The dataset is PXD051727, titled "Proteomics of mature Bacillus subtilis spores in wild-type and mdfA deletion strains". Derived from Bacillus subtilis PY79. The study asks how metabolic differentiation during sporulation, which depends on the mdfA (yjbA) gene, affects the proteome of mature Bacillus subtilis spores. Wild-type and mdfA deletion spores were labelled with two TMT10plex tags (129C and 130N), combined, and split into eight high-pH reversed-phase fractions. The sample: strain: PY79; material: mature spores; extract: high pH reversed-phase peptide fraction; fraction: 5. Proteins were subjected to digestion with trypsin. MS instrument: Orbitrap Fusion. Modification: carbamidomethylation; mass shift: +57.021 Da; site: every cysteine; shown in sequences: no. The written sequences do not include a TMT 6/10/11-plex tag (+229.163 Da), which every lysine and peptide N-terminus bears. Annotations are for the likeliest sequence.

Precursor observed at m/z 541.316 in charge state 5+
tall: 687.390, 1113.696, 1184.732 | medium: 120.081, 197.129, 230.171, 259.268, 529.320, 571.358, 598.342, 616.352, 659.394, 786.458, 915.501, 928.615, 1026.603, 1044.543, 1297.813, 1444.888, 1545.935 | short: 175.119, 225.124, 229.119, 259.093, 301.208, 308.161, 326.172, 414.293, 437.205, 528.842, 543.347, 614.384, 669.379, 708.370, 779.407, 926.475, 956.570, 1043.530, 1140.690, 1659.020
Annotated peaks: 175.12: y(1); 571.36: y(5); 928.62: y(6); 528.84: y(7)(2+); 1113.70: y(8); 1184.73: y(9); 1297.81: y(10); 1444.89: y(11); 1545.94: y(12); 1659.02: y(13); 301.21: b(1); 414.29: b(2); 529.32: b(3); 616.35: b(4); 687.39: b(5); 786.46: b(6); 915.50: b(7); 1044.54: b(8); 598.34: b(4)-H2O; 669.38: b(5)-H2O; 659.39: a(5); 197.13: PV internal; 229.12: ID internal; 259.09: EE internal; 543.35: GQK internal; 614.38: AGQK internal; 120.08: immonium F; 230.17: intact tag
Rank 1: AIDSAVEELTFIAGQKPVVTR
Posterior probability: 0.99
Chemical formula: C116[13C]8H206N28[15N]2O36
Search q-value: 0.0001
From protein: Large ribosomal subunit protein uL5 (rplE, P12877)
Location: 49-69
Neutral mass: 2701.544 Da
Order not fixed by the main ion series: P17-T20